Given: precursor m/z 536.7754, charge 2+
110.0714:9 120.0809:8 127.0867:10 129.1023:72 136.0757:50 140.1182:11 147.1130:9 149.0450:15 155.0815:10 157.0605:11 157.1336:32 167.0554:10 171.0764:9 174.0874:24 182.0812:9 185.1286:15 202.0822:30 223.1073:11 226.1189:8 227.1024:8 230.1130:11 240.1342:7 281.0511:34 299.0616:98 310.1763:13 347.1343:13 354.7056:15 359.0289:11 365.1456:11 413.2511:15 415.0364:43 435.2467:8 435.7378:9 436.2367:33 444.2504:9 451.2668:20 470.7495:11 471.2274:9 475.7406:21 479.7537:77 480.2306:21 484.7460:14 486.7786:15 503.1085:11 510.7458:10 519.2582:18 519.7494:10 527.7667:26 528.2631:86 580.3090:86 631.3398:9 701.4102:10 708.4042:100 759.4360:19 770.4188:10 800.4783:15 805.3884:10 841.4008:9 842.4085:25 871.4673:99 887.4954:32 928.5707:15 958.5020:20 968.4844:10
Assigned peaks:
y5: 708.4042
y6: 871.4673
prec-NH3++: 528.2631
y4: 580.3090
y7++: 479.7537
Y immonium: 136.0757
y6++: 436.2367
b2: 202.0822
prec-H2O++: 527.7667
a2: 174.0874
y7: 958.5020
y3: 451.2668
y5++: 354.7056
b3-H2O: 347.1343
y7-H2O++: 470.7495
b3: 365.1456
b7++: 471.2274
Ranked matches:
1. NSYKERYL | 0.99
Mods: none
Elemental formula: C48H73N13O15
Calculated monoisotopic mass: 1071.5349 Da
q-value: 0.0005
Species: Homo sapiens
Measured neutral mass: 1071.536 Da

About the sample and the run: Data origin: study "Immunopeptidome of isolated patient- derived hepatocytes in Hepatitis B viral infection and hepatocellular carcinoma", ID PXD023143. Organism: Homo sapiens. Conditions of this sample: extract: HLA-I bound peptides (immunoprecipitation). Take into account that no protease digestion was applied to these peptides. MS instrument: Orbitrap Fusion Lumos | fragmentation: HCD.